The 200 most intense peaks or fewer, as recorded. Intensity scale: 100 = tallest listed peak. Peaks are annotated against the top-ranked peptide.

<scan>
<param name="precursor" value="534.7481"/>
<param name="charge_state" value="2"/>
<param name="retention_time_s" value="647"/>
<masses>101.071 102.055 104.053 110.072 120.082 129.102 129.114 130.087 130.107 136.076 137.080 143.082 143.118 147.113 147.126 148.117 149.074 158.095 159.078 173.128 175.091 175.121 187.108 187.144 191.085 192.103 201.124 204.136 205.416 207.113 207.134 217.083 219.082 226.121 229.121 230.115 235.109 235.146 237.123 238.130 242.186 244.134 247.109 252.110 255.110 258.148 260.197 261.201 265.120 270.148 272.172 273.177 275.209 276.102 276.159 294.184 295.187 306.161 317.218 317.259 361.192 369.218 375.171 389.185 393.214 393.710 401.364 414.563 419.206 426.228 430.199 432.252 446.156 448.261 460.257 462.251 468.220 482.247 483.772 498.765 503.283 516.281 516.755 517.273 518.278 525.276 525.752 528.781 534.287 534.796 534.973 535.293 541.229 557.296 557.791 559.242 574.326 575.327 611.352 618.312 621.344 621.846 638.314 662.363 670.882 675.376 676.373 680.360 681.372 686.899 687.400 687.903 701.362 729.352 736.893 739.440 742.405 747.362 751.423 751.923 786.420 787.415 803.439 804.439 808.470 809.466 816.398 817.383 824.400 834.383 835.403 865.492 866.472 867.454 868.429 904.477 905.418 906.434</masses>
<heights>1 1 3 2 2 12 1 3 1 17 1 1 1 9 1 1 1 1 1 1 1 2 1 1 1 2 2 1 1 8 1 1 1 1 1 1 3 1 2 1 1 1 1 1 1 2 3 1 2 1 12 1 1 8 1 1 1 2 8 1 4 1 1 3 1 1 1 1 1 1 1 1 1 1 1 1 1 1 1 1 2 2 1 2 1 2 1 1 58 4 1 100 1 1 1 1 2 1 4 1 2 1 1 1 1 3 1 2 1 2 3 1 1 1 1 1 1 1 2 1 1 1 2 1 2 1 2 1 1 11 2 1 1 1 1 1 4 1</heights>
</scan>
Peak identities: immonium E (102.06), y(1)-H2O (129.10), y(1)-NH3 (130.09), y(1)-H2O M+1 (130.11), immonium Y (136.08), immonium Y M+1 (137.08), y(1) (147.11), y(1) M+1 (148.12), a(2) (207.11), b(2) (235.11), y(2)-H2O (258.15), y(2) (276.16), int SEDN (446.16), y(4) (503.28), precursor-H2O²⁺ (525.75), y(5) (618.31), y(6)-H2O (729.35), y(6) (747.36), y(7) (834.38), y(8) (905.42)
Best candidate: YASEDNIEK - almost certain
Modified residues: none
Calculated monoisotopic mass: 1067.4771 Da

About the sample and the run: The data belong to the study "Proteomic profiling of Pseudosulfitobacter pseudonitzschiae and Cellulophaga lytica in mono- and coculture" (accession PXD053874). Species in the dataset: Cellulophaga lytica and Pseudosulfitobacter pseudonitzschiae. Sample details: material: cells from agar colonies; medium: RMAR agar (1.2% agar). For digestion, trypsin was used. Fragment spectra were generated by HCD and measured on Orbitrap Exploris 480.